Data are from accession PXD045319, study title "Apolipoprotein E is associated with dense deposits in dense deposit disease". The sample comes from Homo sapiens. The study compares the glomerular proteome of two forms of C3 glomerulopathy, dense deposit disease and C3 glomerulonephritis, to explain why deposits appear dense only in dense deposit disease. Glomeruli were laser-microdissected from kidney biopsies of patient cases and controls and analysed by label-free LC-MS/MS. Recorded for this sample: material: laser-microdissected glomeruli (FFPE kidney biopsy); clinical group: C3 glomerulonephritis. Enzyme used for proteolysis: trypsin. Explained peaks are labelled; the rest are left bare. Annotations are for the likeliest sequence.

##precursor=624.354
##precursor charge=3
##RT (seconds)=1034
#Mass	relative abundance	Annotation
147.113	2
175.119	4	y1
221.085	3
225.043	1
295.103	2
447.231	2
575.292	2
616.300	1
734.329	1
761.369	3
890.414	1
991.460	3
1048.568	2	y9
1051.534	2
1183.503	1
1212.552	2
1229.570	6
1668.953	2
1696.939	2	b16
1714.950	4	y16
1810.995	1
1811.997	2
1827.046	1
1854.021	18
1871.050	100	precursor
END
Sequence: RGGSLPVRHQTHGSLLR
Estimated confidence: toss-up, 60%
Measured neutral mass: 1870.040 Da
Probable co-eluting peptide: QQTEWQSGQR, 2+, precursor 624.29. Ions: y4 447.231, y5 575.292, y6 761.369, y7 890.414, y8 991.460